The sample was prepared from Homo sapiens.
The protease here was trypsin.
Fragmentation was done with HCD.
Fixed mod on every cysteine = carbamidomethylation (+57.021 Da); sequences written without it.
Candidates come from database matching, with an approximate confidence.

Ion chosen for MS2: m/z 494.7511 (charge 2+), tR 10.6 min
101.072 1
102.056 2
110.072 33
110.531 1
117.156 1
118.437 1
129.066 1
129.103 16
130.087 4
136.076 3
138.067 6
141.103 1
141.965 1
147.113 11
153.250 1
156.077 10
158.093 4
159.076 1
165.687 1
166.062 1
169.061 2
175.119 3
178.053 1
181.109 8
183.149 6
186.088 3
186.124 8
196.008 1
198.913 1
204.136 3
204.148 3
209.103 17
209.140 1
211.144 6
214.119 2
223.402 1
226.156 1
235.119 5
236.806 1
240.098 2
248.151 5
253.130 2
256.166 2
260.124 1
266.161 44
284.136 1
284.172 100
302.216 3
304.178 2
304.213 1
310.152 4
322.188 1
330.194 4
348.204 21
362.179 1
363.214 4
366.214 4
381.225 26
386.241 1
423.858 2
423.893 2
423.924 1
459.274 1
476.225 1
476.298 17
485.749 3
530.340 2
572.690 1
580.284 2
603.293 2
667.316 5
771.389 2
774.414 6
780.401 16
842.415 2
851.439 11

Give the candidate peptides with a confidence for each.
HALSYNQR (99%)

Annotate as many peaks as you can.
110.072 H immonium, 209.103 b2, 780.401 y6, 851.439 y7, 181.109 a2, 667.316 y5, 158.093 y1-NH3, 175.119 y1, 485.749 p-H2O 2+, 136.076 Y immonium, 304.178 b3-H2O, 580.284 y4, 322.188 b3, 101.072 Q immonium